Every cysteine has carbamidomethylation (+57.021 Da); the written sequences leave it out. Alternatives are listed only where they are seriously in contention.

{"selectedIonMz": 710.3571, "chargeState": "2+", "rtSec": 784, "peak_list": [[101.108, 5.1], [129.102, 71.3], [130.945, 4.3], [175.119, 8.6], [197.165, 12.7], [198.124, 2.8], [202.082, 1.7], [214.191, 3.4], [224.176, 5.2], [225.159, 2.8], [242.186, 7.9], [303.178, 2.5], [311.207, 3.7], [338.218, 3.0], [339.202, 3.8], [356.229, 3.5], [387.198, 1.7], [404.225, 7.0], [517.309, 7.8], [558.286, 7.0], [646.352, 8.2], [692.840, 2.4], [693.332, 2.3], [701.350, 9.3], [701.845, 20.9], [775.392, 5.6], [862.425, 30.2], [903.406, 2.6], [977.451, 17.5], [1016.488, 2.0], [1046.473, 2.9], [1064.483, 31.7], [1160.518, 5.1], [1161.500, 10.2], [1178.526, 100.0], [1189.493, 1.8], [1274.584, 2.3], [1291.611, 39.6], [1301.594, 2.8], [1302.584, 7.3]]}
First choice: KINSDSEELTQR, very strong
Calculated monoisotopic mass: 1418.7001 Da
Precursor mass error: -0.3 ppm
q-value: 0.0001
Protein's organism: Homo sapiens
Order taken from the database: none
Annotated peaks:
- 175.119: y1 +R
- 303.178: y2 +Q
- 404.225: y3 +T
- 517.309: y4 +L
- 646.352: y5 +E
- 775.392: y6 +E
- 862.425: y7 +S
- 977.451: y8 +D
- 1064.483: y9 +S
- 1178.526: y10 +N
- 1291.611: y11 +I
- 242.186: b2 +KI
- 356.229: b3 +N
- 558.286: b5 +SD
- 903.406: b8 +SEE
- 1016.488: b9 +L
- 387.198: y3-NH3
- 1046.473: y9-H2O
- 1160.518: y10-H2O
- 1161.500: y10-NH3
- 1274.584: y11-NH3
- 224.176: b2-H2O
- 225.159: b2-NH3
- 338.218: b3-H2O
- 339.202: b3-NH3
- 101.108: a1
- 214.191: a2
- 701.350: prec-H2O++
- 701.845: prec-NH3++
- 202.082: int NS

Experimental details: Sample organism: Homo sapiens. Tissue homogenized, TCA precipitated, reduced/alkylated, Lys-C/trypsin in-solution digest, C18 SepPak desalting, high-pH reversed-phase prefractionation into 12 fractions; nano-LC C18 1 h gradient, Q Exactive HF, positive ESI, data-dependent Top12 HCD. The sample: material: right atrium biopsy; clinical group: mitral valve regurgitation; fraction: 7. Digestion was done with trypsin. Fragmentation technique: HCD.